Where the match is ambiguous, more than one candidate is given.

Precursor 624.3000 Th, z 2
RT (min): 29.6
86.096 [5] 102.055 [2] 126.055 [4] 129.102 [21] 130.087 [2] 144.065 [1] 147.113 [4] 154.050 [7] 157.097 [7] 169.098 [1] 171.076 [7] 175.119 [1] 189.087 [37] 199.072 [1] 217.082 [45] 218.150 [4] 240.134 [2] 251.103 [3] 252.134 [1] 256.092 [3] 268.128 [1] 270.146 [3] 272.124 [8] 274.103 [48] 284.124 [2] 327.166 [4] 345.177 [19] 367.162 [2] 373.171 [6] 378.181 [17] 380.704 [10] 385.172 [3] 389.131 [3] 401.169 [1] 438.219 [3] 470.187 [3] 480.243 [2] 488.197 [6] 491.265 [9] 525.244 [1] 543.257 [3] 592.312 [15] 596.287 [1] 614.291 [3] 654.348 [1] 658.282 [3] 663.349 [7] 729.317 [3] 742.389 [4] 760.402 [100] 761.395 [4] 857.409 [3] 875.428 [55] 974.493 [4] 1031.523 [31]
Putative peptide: SEGVDPATLC[Carbamidomethyl]AK
Probability: 99%
Modifications: carbamidomethylation on C10
Theoretical neutral mass: 1246.5864 Da
Mass error: -0.7 ppm
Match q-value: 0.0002
Residues the ladder does not order: S1-E2
Labelled peaks:
760.402	y7
875.428	y8
274.103	b3
217.082	b2
189.087	a2
1031.523	y10
129.102	y1-H2O
345.177	a4
378.181	y3
592.312	y5
380.704	y7++
491.265	y4
272.124	internal-GVD
157.097	internal-GV
663.349	y6
488.197	b5
373.171	b4
86.096	L/I immonium
742.389	y7-H2O
974.493	y9
147.113	y1
218.150	y2
438.219	y8++
256.092	b3-H2O
470.187	b5-H2O
543.257	internal-PATLC[Carbamidomethyl]
270.146	internal-PAT
385.172	internal-DPAT
130.087	y1-NH3
102.055	E immonium
284.124	internal-DPA
252.134	internal-PAT-H2O
199.072	b2-H2O
169.098	internal-PA
401.169	internal-EGVD

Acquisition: The sample derives from Sordaria macrospora. Recorded for this sample: strain: R19027 (wild type); genotype: wild type; genome: PRJNA391581; material: mycelium; time: 7 days; medium: BMM liquid medium; method: trypsin digestion, pH 8. Digestion enzyme: trypsin.